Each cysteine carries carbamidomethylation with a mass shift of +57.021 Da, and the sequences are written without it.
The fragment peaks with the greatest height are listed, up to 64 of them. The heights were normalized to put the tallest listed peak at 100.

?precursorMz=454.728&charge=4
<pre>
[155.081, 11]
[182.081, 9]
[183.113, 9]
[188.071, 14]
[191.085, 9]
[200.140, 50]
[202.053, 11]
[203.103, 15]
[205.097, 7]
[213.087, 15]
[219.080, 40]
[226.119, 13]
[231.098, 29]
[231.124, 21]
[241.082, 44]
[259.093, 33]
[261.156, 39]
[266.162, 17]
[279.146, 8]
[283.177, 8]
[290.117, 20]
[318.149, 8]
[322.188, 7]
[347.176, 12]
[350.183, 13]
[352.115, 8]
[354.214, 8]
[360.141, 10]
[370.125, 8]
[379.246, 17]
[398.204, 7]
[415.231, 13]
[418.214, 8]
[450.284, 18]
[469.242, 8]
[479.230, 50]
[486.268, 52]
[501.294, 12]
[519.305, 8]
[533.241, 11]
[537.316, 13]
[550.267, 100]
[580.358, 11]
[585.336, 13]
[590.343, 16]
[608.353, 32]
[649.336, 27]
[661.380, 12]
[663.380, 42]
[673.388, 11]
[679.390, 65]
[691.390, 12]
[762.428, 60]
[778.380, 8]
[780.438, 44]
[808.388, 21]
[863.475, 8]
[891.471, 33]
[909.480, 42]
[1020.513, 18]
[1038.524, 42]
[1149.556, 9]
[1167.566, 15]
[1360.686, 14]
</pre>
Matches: {"KHLASAATEEEVAM[Oxidation]AKN": "very strong, 99%"}
Chemical formula: C75H126N22O28S
Neutral mass: 1814.883 Da
Cleavage: one end was not made by the enzyme
Order not shown by the fragments: K1-H2, M14-A15, K16-N17
Peak identities: 550.267: y5, 679.390: b7, 762.428: b8-H2O, 486.268: y5-CH4SO, 479.230: y4, 200.140: int(AK), 780.438: b8, 241.082: int(EE-H2O), 1038.524: b10, 909.480: b9, 219.080: int(AM[Oxidation]), 261.156: y2, 259.093: int(EE), 891.471: b9-H2O, 608.353: b6, 231.098: int(TE), 649.336: y6, 290.117: int(AM[Oxidation]A), 450.284: b4, 1020.513: b10-H2O, 266.162: b2, 379.246: b3, 590.343: b6-H2O, 1167.566: b11, 203.103: int(TE-CO), 213.087: int(TE-H2O), 537.316: b5, 415.231: y4-CH4SO, 585.336: y6-CH4SO, 347.176: int(M[Oxidation]AK), 661.380: b7-H2O, 580.358: a6, 533.241: y5-NH3, 360.141: int(TEE), 1149.556: b11-H2O, 191.085: int(AM[Oxidation]-CO), 318.149: int(VAM[Oxidation]), 778.380: y7, 519.305: b5-H2O, 418.214: int(AM[Oxidation]AK), 322.188: int(HLA)

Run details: The sample comes from Caenorhabditis elegans. Recorded for this sample: strain: syp-4::ha(ie29); gfp::cosa-1(meIs8); genotype: HA-tagged SYP-4, GFP-tagged COSA-1; material: meiotic nuclei from germline; time: young adult (48 hours after L1); medium: peptone-enriched nematode growth medium with E. coli OP50; treatment: bait: anti-HA antibody (SYP-4::HA); extract: anti-HA immunoprecipitation, in-gel digestion. The digestion used chymotrypsin.